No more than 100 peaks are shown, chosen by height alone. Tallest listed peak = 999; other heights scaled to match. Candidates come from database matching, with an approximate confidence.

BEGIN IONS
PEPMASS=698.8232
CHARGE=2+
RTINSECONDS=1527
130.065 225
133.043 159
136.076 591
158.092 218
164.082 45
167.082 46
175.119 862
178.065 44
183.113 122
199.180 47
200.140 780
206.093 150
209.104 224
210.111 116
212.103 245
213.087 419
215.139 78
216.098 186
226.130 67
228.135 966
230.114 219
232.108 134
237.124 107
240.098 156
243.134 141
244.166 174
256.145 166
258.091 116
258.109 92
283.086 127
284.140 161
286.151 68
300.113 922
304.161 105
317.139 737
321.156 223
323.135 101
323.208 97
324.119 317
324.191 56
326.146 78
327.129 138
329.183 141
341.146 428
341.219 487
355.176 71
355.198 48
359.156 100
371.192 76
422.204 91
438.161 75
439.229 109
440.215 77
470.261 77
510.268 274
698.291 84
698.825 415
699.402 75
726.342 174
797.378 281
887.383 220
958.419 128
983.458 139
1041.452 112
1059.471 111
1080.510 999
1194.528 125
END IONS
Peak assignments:
ion	m/z
y1	175.119
y3	439.229
y4	510.268
y6	726.342
y7	797.378
y8	983.458
y9	1080.510
b2	317.139
b7	887.383
b8	958.419
b9	1059.471
y1-NH3	158.092
y2-NH3	321.156
y3-NH3	422.204
b2-NH3	300.113
b9-H2O	1041.452
a1	133.043
precursor^2	698.825
int. PW-CO	256.145
int. PW	284.140
int. PWA	355.176
int. ASEA	359.156
Y immonium	136.076
Ranked matches:
- C(cam)RPWASEATYR - 0.99
Theoretical neutral mass: 1395.6354 Da
Mass error: -2.5 ppm
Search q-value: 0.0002
From protein: Coagulation factor XII (F12, F7DGR1)
Protein positions: 238-248
Species: Equus caballus

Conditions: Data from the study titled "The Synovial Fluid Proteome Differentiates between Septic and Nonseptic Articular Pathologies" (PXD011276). Taxon: Equus caballus. Experimental condition: material: synovial fluid; health: osteochondrosis; extract: ProteoMiner low-abundance protein enrichment, on-bead tryptic digest. Proteins were subjected to digestion with trypsin. The data come from Q Exactive.